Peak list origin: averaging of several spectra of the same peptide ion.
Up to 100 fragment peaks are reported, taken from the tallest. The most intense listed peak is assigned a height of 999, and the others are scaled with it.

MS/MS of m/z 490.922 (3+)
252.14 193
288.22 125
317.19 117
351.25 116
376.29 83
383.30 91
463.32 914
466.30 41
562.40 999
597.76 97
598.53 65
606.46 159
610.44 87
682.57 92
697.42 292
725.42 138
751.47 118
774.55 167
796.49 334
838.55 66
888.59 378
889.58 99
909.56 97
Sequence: ASTWHNVLVGMQK (99%)
Monoisotopic mass: 1469.7449 Da
Matched intensity: 71%
Peak annotations: 562.40 = y5, 463.32 = y4, 888.59 = y8, 796.49 = b7, 697.42 = b6, 774.55 = y7, 606.46 = y10++, 889.58 = y8 M+1, 909.56 = b8

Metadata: Sampled organism(s): Zea mays. Fragmented by HCD. Fragments were measured at unit resolution, so match them within 0.5 m/z.